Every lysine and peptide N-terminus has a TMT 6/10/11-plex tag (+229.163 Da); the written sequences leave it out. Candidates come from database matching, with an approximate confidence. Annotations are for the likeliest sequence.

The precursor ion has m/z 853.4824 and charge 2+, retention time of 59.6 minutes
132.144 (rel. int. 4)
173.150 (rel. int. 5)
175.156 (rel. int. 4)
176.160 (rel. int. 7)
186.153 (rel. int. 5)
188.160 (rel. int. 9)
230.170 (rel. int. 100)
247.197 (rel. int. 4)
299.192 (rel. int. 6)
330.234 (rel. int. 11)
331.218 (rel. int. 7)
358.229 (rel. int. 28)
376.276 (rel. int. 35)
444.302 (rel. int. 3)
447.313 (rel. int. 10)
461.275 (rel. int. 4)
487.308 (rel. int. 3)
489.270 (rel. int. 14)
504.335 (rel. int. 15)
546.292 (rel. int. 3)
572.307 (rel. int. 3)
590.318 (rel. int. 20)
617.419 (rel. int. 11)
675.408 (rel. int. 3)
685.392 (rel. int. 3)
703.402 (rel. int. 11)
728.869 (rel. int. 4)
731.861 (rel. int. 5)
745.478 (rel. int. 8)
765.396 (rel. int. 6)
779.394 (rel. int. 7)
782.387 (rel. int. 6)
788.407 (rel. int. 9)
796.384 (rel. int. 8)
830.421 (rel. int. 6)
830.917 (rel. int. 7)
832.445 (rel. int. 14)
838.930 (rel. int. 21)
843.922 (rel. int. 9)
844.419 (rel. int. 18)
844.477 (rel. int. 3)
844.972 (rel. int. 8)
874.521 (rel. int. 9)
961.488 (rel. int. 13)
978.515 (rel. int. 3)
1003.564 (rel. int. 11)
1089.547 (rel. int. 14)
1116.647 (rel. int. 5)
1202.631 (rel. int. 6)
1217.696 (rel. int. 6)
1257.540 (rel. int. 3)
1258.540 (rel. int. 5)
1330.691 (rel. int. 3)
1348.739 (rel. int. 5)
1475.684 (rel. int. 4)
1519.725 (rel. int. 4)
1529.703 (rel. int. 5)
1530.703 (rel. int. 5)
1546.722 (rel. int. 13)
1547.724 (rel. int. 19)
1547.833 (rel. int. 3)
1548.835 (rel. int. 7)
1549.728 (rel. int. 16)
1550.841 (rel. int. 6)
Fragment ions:
cleaved tag: 230.170
a1: 330.234
b1: 358.229
y1: 376.276
a2: 461.275
y2-NH3: 487.308
b2: 489.270
y2: 504.335
b3-H2O: 572.307
b3: 590.318
y3: 617.419
a4: 675.408
b4-H2O: 685.392
b4: 703.402
y4: 745.478
b5: 832.445
parent-H2O(2+): 844.477
parent-NH3(2+): 844.972
y5: 874.521
b6: 961.488
y6: 1003.564
b7: 1089.547
y7: 1116.647
b8: 1202.631
y8: 1217.696
b9: 1330.691
y9: 1348.739
Sequence: QMTIEEQLQK
Match confidence: 99%
Next best: none found
Modified residues: only the fixed ones
Molecular formula: C68[13C]8H130N16[15N]2O23S
Monoisotopic mass: 1704.9486 Da
Error: +1.0 ppm
Bonds covered: 9 of 9
From protein: Sarcomere length short, isoform B (sals, Q9VGN4)
Protein positions: 483-492
Observed mass: 1704.950 Da
Order not fixed by the main ion series: none

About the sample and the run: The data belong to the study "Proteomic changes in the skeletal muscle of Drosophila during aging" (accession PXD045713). The sample analysed here came from Drosophila melanogaster. The sample: run type: fraction series; strain: w1118; material: thorax (skeletal muscle), male; mixed conditions: age 1 week and 8 weeks; fraction: 14. Peptides were produced with trypsin as the protease. The instrument in this experiment was Orbitrap Fusion; ions were fragmented by HCD.